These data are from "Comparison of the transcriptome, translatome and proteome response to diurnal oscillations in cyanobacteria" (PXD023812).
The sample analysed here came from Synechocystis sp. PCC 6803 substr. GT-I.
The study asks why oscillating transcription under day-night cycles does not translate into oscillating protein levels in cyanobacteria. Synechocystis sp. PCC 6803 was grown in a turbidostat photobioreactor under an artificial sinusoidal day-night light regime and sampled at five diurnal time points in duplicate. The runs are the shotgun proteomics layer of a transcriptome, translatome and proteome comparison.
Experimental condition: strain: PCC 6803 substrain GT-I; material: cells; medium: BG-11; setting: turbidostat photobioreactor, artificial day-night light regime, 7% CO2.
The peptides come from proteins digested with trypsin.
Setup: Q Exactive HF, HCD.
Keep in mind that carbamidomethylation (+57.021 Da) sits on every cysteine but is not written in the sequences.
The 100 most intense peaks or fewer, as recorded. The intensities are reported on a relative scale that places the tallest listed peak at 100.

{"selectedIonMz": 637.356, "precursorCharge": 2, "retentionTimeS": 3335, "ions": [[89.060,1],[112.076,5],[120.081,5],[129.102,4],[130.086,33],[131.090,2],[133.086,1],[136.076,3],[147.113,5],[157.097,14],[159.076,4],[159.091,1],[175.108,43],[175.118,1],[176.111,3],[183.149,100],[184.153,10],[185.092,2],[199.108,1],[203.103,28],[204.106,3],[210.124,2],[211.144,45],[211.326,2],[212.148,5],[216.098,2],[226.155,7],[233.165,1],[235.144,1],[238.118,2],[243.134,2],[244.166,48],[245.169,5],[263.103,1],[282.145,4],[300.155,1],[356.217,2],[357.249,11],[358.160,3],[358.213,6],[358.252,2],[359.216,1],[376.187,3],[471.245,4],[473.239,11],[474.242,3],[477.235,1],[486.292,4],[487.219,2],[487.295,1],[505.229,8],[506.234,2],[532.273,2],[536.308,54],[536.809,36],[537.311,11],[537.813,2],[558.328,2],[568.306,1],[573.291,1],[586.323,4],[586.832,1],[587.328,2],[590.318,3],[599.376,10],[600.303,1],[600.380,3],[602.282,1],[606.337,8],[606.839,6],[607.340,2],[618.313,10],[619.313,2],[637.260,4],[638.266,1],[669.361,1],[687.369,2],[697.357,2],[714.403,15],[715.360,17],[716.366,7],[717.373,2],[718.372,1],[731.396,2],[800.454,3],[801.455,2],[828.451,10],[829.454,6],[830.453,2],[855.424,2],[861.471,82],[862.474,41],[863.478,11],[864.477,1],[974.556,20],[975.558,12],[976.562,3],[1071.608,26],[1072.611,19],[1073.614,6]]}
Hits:
1. TTPIFDLELPK	very high
Mods: none | Elemental formula: C60H96N12O18 | Calculated monoisotopic mass: 1272.6966 Da | Matched intensity: 84% | Bond coverage: 10 of 10 | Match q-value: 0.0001 | Source protein: ATP-dependent zinc metalloprotease FtsH 4 (ftsH4, P73437) | Position in protein: 90-100 | Protein's organism: Synechocystis sp. | Observed mass: 1272.697 Da | Order taken from the database: none
Annotation:
120.081,immonium F
129.102,y1-H2O
130.086,y1-NH3
131.090,y1-NH3 M+1
147.113,y1
175.108,a2
176.111,a2 M+1
183.149,internal PI-CO
184.153,internal PI-CO M+1
185.092,b2-H2O
199.108,internal TP
203.103,b2
204.106,b2 M+1
211.144,internal PI
212.148,internal PI M+1
226.155,y2-H2O
243.134,internal LE
244.166,y2
245.169,y2 M+1
263.103,internal FD
282.145,b3-H2O
300.155,b3
356.217,internal LEL
357.249,y3
358.160,internal DLE
358.213,internal PIF
358.252,y3 M+1
359.216,internal PIF M+1
376.187,internal IFD
471.245,internal DLEL
473.239,internal PIFD
474.242,internal PIFD M+1
486.292,y4
487.295,y4 M+1
505.229,internal FDLE
506.234,internal FDLE M+1
536.308,y9++
536.809,y9++ M+1
537.311,y9++ M+2
537.813,y9++ M+3
586.323,internal PIFDL
586.832,y10++
587.328,internal PIFDL M+1
599.376,y5
600.380,y5 M+1
714.403,y6
861.471,y7
862.474,y7 M+1
863.478,y7 M+2
864.477,y7 M+3
974.556,y8
975.558,y8 M+1
976.562,y8 M+2
1071.608,y9
1072.611,y9 M+1
1073.614,y9 M+2